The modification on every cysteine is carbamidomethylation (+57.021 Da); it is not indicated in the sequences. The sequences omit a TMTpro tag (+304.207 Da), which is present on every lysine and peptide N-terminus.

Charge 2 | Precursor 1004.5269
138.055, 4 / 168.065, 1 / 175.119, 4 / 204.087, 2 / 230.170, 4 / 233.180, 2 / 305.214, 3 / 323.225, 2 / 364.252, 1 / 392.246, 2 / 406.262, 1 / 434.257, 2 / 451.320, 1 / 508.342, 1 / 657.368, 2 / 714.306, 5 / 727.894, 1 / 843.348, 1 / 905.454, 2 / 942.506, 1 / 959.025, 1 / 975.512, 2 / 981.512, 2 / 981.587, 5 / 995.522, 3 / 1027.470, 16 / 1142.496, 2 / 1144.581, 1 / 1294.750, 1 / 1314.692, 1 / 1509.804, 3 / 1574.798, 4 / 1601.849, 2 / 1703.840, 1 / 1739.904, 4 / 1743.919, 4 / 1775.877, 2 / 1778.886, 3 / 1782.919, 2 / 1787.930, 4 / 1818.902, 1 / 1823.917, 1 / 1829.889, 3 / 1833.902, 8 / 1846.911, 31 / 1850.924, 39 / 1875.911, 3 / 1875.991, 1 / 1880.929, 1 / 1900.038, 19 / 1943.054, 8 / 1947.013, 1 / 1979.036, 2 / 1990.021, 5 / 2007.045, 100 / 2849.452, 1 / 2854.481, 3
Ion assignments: y1 (175.119) | intact tag (305.214) | a1 (406.262) | b1 (434.257) | y5 (714.306) | b7^2 (727.894) | y6 (843.348) | b3 (981.587) | precursor-18^2 (995.522) | y8 (1027.470) | y9 (1142.496) | b6 (1294.750) | y10 (1574.798) | b8 (1601.849)
Putative peptide: EKDAIECFMTR (0.99)
Error: -1.1 ppm | From protein: Alpha/beta hydrolase domain-containing protein 17B (Abhd17b, Q6AY17) | Protein positions: 62-72 | Precursor neutral mass: 2007.039 Da

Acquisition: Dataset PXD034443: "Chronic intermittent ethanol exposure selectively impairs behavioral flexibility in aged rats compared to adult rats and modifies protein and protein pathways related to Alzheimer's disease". The material is from Rattus norvegicus. Experimental condition: material: hippocampus; time: young adult (8 weeks old at start); tmt mix: ethanol gavage and water gavage rats; fraction: 1. The proteins were cleaved with trypsin. Mass spectrometer used: Q Exactive HF.